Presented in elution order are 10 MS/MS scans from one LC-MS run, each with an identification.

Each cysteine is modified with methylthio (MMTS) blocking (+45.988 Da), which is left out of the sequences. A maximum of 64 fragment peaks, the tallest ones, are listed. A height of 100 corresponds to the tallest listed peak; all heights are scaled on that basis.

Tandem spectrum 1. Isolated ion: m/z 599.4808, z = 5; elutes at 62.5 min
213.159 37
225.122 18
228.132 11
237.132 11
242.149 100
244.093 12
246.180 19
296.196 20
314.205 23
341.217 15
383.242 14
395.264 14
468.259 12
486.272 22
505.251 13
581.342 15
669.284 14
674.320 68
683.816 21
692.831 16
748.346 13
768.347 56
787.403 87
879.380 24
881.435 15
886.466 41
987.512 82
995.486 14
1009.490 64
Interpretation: LQVVSHETDINEDEEEAHYEDKHVK [90%]
Modified residues: none | Chemical formula: C127H193N35O49 | Calculated mass: 2992.3686 Da | Source protein: Lysine-specific permease (LYP1, P32487) | Location: 83-107 | Species: Saccharomyces cerevisiae | Observed mass: 2992.368 Da
Assignments:
242.149 b2
674.320 b12-H2O 2+
1009.490 b9
879.380 y14 2+
683.816 y11-H2O 2+
246.180 y2
225.122 b2-NH3
692.831 y11 2+
341.217 b3
383.242 y3
748.346 y12-H2O 2+
505.251 b9 2+
244.093 internal NE
237.132 internal HV
228.132 internal QV

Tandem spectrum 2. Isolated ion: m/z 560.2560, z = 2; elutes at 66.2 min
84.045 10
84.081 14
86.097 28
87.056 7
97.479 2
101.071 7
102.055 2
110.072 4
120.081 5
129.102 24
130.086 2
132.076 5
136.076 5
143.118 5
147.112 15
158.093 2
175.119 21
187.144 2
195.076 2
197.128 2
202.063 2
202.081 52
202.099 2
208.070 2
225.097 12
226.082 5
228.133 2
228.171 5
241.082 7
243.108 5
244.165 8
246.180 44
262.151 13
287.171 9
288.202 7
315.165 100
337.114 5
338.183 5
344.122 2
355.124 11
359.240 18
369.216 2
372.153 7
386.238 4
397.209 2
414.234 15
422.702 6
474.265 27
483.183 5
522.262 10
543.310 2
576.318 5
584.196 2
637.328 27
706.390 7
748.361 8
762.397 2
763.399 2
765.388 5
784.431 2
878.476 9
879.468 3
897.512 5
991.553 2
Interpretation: [-17.0265]-QENQYDALR [99%]
Modified residues: cyclisation to pyroglutamate on the N-terminus | Chemical formula: C47H70N14O18 | Calculated mass: 1118.4993 Da | Source protein: Flavohemoprotein (YHB1, P39676) | Location: 199-207 | Species: Saccharomyces cerevisiae | Observed mass: 1118.497 Da
Assignments:
86.097 Imm-L/I
474.265 y4
637.328 y5
175.119 y1
359.240 y3
355.124 b3
84.045 a1
748.361 y6-NH3
288.202 y2
241.082 b2
372.153 internal ENQ
87.056 Imm-N
101.071 Imm-Q
483.183 b4
337.114 b3-H2O
136.076 Imm-Y
765.388 y6
158.093 y1-NH3
102.055 Imm-E

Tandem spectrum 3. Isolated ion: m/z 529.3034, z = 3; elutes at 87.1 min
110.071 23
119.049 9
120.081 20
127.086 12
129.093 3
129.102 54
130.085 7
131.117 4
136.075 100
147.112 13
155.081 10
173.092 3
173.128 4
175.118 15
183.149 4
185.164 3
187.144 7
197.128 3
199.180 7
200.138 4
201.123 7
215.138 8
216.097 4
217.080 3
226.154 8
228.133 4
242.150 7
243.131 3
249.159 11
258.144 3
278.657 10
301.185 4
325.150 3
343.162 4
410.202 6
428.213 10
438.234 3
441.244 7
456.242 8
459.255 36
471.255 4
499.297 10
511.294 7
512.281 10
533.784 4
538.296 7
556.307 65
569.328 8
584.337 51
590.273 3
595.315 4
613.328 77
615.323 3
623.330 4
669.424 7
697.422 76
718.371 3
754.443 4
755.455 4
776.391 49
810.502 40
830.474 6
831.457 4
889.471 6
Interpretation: KPTSGILLYGPPGTGK [99%]
Modified residues: none | Chemical formula: C73H120N18O21 | Calculated mass: 1584.8875 Da | Source protein: Vacuolar protein sorting-associated protein 4 (VPS4, P52917) | Location: 164-179 | Species: Saccharomyces cerevisiae | Observed mass: 1584.888 Da
Assignments:
136.075 Imm-Y
613.328 y7
697.422 b7
556.307 y6
129.102 y1-H2O
584.337 b6
776.391 y8
810.502 b8
459.255 y5
147.112 y1
127.086 internal GP-CO
278.657 y6 2+
155.081 internal GP
226.154 b2
569.328 internal PTSGIL
456.242 internal PTSGI
669.424 a7
130.085 y1-NH3
538.296 y6-H2O
441.244 y5-H2O
410.202 internal PPGTG
889.471 y9
471.255 b5
595.315 y7-H2O
216.097 internal GTG
343.162 internal PTSG
173.092 y4-NH3 2+
258.144 internal SGI

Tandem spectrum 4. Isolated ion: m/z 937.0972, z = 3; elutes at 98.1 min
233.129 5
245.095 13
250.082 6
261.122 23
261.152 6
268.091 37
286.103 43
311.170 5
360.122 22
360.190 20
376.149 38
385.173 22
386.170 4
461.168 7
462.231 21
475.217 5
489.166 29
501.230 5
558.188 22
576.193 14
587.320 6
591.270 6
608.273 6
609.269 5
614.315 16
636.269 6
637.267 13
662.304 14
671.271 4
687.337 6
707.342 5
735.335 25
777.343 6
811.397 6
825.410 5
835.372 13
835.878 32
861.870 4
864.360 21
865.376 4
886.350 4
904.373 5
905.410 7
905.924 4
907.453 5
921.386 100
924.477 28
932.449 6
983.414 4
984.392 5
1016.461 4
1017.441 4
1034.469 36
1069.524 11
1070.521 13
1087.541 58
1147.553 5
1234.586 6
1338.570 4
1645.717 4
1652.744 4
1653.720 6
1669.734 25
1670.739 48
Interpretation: LPSTSQPNVYPM[+15.9949]DESLIGSDAESNNK [99%]
Modified residues: oxidation on M12 | Chemical formula: C117H185N31O47S | Calculated mass: 2808.2760 Da | Source protein: 6-phosphogluconolactonase 3 (SOL3, P38858) | Location: 97-122 | Species: Saccharomyces cerevisiae | Observed mass: 2808.270 Da
Assignments:
921.386 y9
1087.541 b10
1034.469 y10
489.166 internal PM[+15.9949]DE
924.477 b9
261.122 internal YP
360.122 internal PM[+15.9949]D
864.360 y8
462.231 y4
360.190 internal VYP
614.315 b6
662.304 y6
576.193 internal PM[+15.9949]DES
1070.521 b10-NH3
245.095 internal PM[+15.9949]
1069.524 b10-H2O
777.343 y7
591.270 y5
261.152 y2
1234.586 y12
501.230 internal PSTSQ
233.129 internal YP-CO
311.170 internal PNV
1147.553 y11
825.410 b8
907.453 b9-NH3
904.373 y9-NH3
1016.461 y10-H2O
1645.717 b15-NH3
1017.441 y10-NH3
861.870 y16 2+

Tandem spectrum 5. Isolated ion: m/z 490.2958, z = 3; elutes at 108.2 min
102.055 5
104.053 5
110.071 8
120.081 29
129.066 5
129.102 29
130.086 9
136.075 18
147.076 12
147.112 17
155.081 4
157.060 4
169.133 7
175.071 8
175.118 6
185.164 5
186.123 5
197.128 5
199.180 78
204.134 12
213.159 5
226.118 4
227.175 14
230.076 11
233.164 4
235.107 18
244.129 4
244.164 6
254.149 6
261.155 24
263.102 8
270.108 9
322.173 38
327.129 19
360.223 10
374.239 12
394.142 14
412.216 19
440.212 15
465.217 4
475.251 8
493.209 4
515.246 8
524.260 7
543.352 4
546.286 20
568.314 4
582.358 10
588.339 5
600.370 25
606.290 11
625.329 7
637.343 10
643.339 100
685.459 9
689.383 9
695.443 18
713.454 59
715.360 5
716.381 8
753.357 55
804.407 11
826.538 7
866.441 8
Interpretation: KSLTIGLIPGDGIGK [98%]
Modified residues: none | Chemical formula: C66H117N17O20 | Calculated mass: 1467.8661 Da | Source protein: Homoisocitrate dehydrogenase, mitochondrial (LYS12, P40495) | Location: 22-36 | Species: Saccharomyces cerevisiae | Observed mass: 1467.866 Da
Assignments:
643.339 y7
713.454 b7
322.173 y7 2+
129.102 y1-H2O
600.370 b6
546.286 y6
327.129 internal PGDG
695.443 b7-H2O
147.112 y1
440.212 internal PGDGI
204.134 y2
374.239 y4
230.076 internal GDG
582.358 b6-H2O
270.108 internal PGD
685.459 a7
130.086 y1-NH3
625.329 y7-H2O
826.538 b8
186.123 y2-H2O
543.352 b5
568.314 b12-NH3 2+

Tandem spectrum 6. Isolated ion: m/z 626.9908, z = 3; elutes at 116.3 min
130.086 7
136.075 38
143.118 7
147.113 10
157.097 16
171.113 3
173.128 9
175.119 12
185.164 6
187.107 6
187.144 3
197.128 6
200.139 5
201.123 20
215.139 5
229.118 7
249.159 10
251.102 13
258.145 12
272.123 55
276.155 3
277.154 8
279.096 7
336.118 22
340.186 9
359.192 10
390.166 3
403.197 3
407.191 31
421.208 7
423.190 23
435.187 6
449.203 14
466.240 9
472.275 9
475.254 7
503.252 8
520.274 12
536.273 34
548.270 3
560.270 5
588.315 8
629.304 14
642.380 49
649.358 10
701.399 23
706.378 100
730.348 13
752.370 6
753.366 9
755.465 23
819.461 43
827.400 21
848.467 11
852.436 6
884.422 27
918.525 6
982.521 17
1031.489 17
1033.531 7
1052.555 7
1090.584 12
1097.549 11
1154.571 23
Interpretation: KLM[+15.9949]AQIFFGPTYYQR [99%]
Modified residues: oxidation on M3 | Chemical formula: C89H131N21O22S | Calculated mass: 1877.9498 Da | Source protein: DNA-directed RNA polymerase II subunit RPB2 (RPB2, P08518) | Location: 1080-1094 | Species: Saccharomyces cerevisiae | Observed mass: 1877.951 Da
Assignments:
136.075 Imm-Y
884.422 y7
701.399 b6
827.400 y6
1031.489 y8
629.304 y4
730.348 y5
175.119 y1
848.467 b7
466.240 y3
588.315 b5
1052.555 b9
403.197 internal FGPT

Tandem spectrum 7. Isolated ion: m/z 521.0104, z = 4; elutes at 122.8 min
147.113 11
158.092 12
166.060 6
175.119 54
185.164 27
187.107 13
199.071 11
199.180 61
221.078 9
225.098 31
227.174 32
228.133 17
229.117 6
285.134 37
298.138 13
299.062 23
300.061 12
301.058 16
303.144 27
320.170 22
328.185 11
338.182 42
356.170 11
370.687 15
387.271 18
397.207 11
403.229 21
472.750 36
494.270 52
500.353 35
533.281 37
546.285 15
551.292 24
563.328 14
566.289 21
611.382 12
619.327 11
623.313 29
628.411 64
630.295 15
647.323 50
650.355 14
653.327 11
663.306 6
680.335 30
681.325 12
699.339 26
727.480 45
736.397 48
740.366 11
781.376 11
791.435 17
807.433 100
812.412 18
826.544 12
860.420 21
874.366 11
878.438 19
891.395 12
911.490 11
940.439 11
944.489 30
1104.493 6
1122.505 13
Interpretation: YRVNNEDVFHALEGVYR [99%]
Modified residues: none | Chemical formula: C93H137N27O28 | Calculated mass: 2080.0126 Da | Source protein: Amidophosphoribosyltransferase (ADE4, P04046) | Location: 149-165 | Species: Saccharomyces cerevisiae | Observed mass: 2080.012 Da
Assignments:
807.433 y7
175.119 y1
494.270 y4
647.323 b5
736.397 y6
338.182 y2
533.281 b4
285.134 internal FH
472.750 y8 2+
944.489 y8
623.313 y5
303.144 b2-NH3
320.170 b2
546.285 y9 2+
630.295 b5-NH3
158.092 y1-NH3
891.395 b7
653.327 y11 2+
874.366 b7-NH3
619.327 a5
356.170 internal FHA
Another precursor seems to contribute: ESVVQLLVR, charge 2, m/z 521.82; its peaks: y3 387.271, y4 500.353, y5 628.411, y6 727.480, y7 826.544

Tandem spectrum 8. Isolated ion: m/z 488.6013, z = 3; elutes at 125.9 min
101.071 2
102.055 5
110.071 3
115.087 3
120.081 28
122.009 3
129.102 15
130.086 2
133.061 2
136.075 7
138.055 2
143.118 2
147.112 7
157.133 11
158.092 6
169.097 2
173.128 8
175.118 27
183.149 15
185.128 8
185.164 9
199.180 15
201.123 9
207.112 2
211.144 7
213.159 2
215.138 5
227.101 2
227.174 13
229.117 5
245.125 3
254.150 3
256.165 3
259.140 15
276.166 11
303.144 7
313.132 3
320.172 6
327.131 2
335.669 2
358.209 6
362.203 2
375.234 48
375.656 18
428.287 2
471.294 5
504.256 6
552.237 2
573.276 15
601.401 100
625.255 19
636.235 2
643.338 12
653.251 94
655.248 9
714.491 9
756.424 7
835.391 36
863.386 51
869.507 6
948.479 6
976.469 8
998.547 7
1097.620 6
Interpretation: YRPSCPIILVTR [99%]
Modified residues: only the fixed ones | Chemical formula: C65H110N18O16S2 | Calculated mass: 1462.7789 Da | Source protein: Pyruvate kinase 2 (PYK2, P52489) | Location: 416-427 | Species: Saccharomyces cerevisiae | Observed mass: 1462.782 Da
Assignments:
601.401 y5
653.251 b5
863.386 b7
375.234 y3
835.391 a7
175.118 y1
625.255 a5
375.656 b6 2+
183.149 internal PI-CO
259.140 y2-NH3
199.180 internal II-CO
227.174 internal II
276.166 y2
201.123 internal VT
714.491 y6
185.164 internal LV-CO
976.469 b8
173.128 internal VT-CO
136.075 Imm-Y
211.144 internal PI
303.144 b2-NH3
504.256 b4
320.172 b2
358.209 y3-NH3
948.479 a8
158.092 y1-NH3
471.294 y4-NH3
213.159 internal LV
327.131 b5 2+

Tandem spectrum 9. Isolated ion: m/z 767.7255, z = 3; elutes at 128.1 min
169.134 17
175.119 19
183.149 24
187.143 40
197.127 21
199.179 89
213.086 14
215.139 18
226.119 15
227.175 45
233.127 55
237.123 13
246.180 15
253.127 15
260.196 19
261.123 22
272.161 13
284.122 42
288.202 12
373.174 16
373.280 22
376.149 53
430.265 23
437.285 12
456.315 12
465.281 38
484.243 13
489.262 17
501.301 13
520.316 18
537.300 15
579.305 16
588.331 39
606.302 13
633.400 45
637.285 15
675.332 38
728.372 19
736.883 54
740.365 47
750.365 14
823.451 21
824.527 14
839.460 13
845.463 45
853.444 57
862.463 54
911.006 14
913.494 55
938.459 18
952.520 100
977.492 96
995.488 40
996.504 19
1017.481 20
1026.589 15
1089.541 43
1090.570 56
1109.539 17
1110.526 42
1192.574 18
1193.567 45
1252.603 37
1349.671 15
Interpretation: KLGYDYLVPYDEGSIVENVK [90%]
Modified residues: none | Chemical formula: C106H161N23O34 | Calculated mass: 2300.1576 Da | Source protein: Protein YIM1 (YIM1, P28625) | Location: 210-229 | Species: Saccharomyces cerevisiae | Observed mass: 2300.155 Da
Assignments:
952.520 b8
853.444 b7
376.149 internal PYD
740.365 b6
845.463 y8
1089.541 y10
588.331 y5
675.332 y12 2+
1252.603 y11
489.262 y4
246.180 y2
1349.671 y12

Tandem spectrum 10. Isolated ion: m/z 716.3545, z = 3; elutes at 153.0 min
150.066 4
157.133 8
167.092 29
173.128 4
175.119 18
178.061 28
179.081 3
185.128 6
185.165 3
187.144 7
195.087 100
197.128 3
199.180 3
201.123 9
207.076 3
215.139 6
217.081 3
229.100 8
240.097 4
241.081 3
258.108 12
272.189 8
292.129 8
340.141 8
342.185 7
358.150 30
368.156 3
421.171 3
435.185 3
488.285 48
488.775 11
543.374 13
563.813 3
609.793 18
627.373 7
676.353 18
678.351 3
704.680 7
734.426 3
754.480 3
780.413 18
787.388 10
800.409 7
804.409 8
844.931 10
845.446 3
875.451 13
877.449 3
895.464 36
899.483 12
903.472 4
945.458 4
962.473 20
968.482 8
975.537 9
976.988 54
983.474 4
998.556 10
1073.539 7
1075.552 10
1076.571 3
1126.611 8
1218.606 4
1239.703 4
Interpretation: GHYTEGAELVDSVMDVIRR [90%]
Modified residues: none | Chemical formula: C91H147N27O31S | Calculated mass: 2146.0477 Da | Source protein: Tubulin beta chain (TUB2, P02557) | Location: 104-122 | Species: Saccharomyces cerevisiae | Observed mass: 2146.042 Da
Assignments:
195.087 b2
976.988 y17 2+
895.464 y16 2+
358.150 b3
167.092 a2
780.413 y14 2+
175.119 y1
543.374 y4
258.108 internal EGA
844.931 y15 2+
975.537 y8
272.189 y4 2+
340.141 b3-H2O
968.482 y17-NH3 2+
1073.539 y9-NH3
240.097 internal EGA-H2O

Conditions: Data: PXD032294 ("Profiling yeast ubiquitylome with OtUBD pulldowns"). Biological source: Saccharomyces cerevisiae. Conditions of this sample: material: whole cell lysate, affinity pulldown eluate; medium: YPD; time: mid-exponential phase. Enzyme: trypsin. These spectra were measured on Q Exactive.